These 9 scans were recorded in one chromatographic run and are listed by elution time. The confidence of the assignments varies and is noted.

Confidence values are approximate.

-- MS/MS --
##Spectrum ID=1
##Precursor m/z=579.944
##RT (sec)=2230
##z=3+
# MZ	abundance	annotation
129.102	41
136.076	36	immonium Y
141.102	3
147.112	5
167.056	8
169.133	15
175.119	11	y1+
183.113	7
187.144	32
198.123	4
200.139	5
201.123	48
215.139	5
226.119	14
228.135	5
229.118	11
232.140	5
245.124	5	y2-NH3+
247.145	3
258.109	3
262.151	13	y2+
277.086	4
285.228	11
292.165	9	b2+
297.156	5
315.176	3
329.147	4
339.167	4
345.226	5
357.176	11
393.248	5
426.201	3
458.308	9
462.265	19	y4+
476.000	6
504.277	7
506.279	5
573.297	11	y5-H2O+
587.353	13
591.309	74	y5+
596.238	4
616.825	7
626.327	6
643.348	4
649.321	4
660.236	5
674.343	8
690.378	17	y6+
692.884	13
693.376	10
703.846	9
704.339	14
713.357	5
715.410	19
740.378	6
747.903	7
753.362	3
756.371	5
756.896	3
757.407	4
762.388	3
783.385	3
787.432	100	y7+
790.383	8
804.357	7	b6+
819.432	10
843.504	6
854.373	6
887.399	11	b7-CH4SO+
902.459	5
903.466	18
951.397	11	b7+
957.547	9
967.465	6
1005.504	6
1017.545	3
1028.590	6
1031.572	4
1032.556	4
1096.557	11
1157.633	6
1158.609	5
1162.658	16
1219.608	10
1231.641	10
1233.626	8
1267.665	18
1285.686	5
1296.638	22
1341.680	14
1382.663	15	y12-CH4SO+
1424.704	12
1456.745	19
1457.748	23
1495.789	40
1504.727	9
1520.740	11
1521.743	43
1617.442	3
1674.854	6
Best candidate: YKYGYEM[+15.9949]PVESLSR
Estimated probability: 99%
Other contenders: none in contention
Elemental formula: C78H116N18O25S
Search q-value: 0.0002

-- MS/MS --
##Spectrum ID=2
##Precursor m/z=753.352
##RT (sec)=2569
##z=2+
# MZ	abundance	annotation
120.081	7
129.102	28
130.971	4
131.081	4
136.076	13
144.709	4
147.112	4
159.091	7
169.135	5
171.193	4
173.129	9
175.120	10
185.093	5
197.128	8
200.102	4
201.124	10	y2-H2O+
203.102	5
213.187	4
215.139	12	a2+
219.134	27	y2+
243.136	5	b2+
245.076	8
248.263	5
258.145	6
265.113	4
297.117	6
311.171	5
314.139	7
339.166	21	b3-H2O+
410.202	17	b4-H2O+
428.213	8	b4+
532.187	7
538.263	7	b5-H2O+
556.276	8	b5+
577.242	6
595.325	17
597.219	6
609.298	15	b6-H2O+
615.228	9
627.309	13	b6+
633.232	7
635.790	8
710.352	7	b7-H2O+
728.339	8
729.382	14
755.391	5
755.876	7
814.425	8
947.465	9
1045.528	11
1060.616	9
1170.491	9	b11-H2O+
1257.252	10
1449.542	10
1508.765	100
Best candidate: ELNAQATDEDTVIS
Estimated probability: 90%
Other contenders: none in contention
Elemental formula: C61H100N16O28
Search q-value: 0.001

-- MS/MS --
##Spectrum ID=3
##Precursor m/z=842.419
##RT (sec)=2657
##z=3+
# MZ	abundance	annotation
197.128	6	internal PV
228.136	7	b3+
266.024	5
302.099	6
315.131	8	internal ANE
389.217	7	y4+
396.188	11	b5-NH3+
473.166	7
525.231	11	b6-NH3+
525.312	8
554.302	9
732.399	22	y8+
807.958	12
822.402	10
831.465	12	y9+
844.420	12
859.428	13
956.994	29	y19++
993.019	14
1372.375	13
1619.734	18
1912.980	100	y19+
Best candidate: GGIANEAPVVGNDEEELVGTGKGGQK
Estimated probability: 60%
Other contenders: something unlisted, probability 40%

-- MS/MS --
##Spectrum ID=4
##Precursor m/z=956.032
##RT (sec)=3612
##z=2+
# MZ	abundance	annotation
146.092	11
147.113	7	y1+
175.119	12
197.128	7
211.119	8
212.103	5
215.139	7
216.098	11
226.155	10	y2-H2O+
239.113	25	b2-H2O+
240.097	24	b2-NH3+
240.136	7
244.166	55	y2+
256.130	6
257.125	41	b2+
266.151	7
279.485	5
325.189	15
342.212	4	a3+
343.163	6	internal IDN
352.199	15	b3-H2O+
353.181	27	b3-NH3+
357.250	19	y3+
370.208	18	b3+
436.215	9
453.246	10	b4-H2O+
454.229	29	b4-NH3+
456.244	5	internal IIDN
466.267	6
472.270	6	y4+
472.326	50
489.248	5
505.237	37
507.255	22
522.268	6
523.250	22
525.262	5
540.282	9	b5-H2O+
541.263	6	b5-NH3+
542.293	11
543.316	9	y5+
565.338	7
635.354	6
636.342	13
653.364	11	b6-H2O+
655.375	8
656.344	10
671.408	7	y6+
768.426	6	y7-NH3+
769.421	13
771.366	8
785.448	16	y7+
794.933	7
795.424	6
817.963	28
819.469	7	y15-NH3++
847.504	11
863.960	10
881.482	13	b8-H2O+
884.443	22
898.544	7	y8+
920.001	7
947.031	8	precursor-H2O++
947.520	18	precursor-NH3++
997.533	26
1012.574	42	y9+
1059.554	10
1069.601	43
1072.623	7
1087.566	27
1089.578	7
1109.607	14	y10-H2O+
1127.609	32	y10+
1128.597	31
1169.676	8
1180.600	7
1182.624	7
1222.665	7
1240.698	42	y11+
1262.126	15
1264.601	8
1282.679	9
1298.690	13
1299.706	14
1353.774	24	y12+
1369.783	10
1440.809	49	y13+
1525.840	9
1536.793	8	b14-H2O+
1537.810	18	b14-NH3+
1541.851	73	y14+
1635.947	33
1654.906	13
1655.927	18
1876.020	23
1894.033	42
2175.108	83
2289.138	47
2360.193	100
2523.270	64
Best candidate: QQITSIIDNLNKADLPK
Estimated probability: 99%
Other contenders: none in contention
Elemental formula: C83H143N23O28
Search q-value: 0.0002

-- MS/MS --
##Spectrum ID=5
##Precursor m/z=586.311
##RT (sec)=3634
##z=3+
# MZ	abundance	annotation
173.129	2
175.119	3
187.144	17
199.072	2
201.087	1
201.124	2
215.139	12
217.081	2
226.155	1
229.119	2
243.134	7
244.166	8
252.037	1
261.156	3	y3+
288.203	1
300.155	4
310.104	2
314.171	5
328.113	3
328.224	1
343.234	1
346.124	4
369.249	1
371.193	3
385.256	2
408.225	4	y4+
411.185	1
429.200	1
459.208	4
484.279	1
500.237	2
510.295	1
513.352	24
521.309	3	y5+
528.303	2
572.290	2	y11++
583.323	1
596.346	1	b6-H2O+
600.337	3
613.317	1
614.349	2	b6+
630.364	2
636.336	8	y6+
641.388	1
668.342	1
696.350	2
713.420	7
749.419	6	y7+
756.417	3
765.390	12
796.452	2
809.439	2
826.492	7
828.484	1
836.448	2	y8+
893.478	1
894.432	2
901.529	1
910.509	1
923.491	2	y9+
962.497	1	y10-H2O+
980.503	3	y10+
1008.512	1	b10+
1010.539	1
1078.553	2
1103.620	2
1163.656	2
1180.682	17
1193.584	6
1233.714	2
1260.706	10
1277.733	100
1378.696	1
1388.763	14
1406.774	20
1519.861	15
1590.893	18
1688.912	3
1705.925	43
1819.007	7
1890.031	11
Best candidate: GKVDLTYGSSLDIFGGK
Estimated probability: 90%
Other contenders: none in contention
Elemental formula: C79H125N19O26
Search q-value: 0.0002

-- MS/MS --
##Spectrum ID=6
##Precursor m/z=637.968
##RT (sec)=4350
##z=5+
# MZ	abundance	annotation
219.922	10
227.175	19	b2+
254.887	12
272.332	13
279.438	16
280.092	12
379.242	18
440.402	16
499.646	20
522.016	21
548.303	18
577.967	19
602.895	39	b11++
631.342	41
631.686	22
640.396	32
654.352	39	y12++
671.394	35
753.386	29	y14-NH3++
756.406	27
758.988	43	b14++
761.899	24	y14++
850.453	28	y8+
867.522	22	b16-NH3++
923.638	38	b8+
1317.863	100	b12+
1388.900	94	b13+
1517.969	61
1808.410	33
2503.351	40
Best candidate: ILSLRLKVPPSIAQFSQTLDKNTAAQAFK
Estimated probability: 90%
Other contenders: none in contention
Elemental formula: C145H241N39O41
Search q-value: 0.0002

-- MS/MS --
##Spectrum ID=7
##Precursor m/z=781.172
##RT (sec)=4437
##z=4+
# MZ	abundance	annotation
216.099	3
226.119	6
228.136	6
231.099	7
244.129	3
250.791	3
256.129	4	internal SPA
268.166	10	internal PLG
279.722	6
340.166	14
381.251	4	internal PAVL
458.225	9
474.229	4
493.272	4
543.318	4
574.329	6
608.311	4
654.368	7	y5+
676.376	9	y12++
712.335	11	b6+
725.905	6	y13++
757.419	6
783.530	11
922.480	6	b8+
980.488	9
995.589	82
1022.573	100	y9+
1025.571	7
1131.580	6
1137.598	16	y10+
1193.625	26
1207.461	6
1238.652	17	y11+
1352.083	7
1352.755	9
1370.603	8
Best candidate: SFDKYAPLGPQLVSPAVLTDPSALHLQTR
Estimated probability: 90%
Other contenders: none in contention
Elemental formula: C142H225N37O42
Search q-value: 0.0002

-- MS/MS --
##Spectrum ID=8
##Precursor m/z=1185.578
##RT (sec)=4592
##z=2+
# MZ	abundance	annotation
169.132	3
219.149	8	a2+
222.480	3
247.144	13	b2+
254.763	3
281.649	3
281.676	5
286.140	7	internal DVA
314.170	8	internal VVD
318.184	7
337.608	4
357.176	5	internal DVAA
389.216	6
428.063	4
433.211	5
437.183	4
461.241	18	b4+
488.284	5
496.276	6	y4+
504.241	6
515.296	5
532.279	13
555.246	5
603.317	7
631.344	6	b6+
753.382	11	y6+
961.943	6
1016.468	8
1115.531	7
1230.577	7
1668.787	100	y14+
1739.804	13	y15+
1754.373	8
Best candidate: FVVDVAAPVENDVFDQESYVK
Estimated probability: 90%
Other contenders: none in contention
Elemental formula: C108H160N24O36
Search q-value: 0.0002

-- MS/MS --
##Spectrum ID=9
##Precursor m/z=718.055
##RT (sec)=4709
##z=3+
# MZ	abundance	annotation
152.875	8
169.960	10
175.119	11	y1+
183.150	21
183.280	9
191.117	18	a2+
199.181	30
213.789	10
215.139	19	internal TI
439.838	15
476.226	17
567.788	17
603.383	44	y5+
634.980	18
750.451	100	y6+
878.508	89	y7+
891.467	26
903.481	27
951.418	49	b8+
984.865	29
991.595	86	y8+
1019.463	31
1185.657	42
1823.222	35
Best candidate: AFDNKLM[+15.9949]DPILQFTTIIR
Estimated probability: 90%
Other contenders: none in contention
Elemental formula: C98H158N24O28S
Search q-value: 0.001

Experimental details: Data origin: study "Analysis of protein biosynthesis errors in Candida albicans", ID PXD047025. Sample species: Candida albicans. The study develops mass spectrometry and bioinformatics pipelines to detect low-level amino acid misincorporation across the Candida albicans proteome. It compares a wild-type strain with an engineered strain that misincorporates leucine at high levels at CUG codons. Each lysate was split into 8 gel fractions, and the fractions were reinjected using exclusion lists. Glass-bead lysis, then 12% SDS-PAGE with 8 gel fractions per lane and in-gel tryptic digestion. C18 nanoLC with a 92 min gradient on a Q Exactive, DDA top-10 HCD. Reinjections used exclusion lists of the most abundant peptides. Sample details: strain: T0; genotype: wild type; material: cells; medium: YPD; time: exponential phase (OD 1.0-1.5). Proteolysis was carried out with trypsin. Instrument for these spectra: Q Exactive.